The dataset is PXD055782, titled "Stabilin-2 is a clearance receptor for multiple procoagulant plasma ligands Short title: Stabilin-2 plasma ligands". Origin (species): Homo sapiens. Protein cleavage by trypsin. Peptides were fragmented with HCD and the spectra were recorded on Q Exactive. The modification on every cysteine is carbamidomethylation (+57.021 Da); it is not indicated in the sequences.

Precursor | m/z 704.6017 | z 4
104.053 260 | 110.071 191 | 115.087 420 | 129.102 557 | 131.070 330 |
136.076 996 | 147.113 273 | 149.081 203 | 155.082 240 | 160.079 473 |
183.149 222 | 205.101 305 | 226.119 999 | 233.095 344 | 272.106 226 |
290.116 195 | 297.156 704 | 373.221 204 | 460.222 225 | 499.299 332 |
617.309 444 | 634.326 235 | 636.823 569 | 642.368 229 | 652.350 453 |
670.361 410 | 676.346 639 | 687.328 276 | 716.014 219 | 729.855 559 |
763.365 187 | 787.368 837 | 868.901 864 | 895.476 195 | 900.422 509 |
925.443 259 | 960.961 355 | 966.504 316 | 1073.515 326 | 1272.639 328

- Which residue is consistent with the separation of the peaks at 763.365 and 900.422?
  A residue mass of 137.059, that of histidine (H), matches the observed gap of 137.057.

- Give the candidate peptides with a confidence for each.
  1. MTGLGPLPQALYN[+0.9840]GEPFKHEEMNIK (prob. 0.99)

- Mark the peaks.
  immonium M 104.053 | immonium H 110.071 | y1-H2O 129.102 | immonium Y 136.076 | y1 147.113 | GP internal 155.082 | a2 205.101 | PQ internal 226.119 | b2 233.095 | b3-H2O 272.106 | b3 290.116 | PQA internal 297.156 | PFK internal 373.221 | b5 460.222 | y5 634.326 | y10++ 636.823 | a7 642.368 | b7-H2O 652.350 | b7 670.361 | y18+++ 716.014 | y12++ 729.855 | y6 763.365 | y13++ 787.368 | y14++ 868.901 | b9 895.476 | y7 900.422 | y15++ 925.443 | y16++ 960.961 | b10 966.504 | y18++ 1073.515 | y10 1272.639

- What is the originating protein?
  UDP-glucose:glycoprotein glucosyltransferase 2 (UGGT2, Q9NYU1), residues 612 to 636.

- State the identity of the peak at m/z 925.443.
  m/z 925.443 represents y15++, namely the last 15 residues (LYNGEPFKHEEMNIK), charge 2+.

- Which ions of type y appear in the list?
  y1, y5, y6, y7, y10, y12, y13, y14, y15, y16 and y18.